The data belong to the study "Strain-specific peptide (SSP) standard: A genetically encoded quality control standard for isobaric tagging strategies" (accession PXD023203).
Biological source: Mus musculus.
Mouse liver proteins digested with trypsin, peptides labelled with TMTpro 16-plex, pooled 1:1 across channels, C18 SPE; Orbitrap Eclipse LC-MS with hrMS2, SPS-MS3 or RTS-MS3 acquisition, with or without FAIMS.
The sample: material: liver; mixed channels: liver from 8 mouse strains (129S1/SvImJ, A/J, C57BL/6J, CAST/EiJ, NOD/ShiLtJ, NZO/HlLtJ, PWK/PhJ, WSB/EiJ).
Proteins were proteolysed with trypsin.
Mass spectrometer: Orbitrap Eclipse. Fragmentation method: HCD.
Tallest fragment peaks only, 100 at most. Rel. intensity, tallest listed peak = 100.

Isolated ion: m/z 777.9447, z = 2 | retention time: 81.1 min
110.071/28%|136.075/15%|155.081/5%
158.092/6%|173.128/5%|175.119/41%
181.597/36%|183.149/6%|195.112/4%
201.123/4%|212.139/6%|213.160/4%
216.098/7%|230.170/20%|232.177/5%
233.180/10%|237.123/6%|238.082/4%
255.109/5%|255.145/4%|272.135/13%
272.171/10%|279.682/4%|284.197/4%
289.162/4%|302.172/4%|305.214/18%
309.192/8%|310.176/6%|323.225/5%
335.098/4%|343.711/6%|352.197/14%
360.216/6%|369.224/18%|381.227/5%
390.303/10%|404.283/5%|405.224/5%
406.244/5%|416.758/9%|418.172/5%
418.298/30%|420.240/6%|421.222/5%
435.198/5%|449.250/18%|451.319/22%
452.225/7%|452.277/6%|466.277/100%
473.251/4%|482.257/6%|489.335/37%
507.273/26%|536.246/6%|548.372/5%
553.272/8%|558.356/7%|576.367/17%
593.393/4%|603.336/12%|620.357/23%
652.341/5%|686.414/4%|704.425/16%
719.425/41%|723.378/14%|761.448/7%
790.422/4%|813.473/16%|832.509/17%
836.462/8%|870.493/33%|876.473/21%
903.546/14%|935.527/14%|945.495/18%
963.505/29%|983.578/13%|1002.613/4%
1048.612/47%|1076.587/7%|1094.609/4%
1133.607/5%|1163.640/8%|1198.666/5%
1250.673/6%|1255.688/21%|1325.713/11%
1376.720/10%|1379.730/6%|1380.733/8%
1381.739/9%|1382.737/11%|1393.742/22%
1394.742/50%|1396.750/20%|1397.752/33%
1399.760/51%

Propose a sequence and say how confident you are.
(+304.21)-SDIVIAVTYNR (confident)

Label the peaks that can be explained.
y9	1048.612
y1	175.119
b4	719.425
b2	507.273
b3	620.357
whole tag	305.214
b5	832.509
Imm-Y	136.075
b6	903.546
y8	935.527
y6	723.378
y2-NH3	272.135
y7	836.462
y10	1163.640
y4	553.272
y3	452.225
y1-NH3	158.092
y4-NH3	536.246
y3-NH3	435.198
y5	652.341
b7	1002.613
y2	289.162
int(VIA)	284.197

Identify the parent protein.
Methylcrotonoyl-CoA carboxylase subunit alpha, mitochondrial (Mccc1, Q99MR8), residues 556 to 566.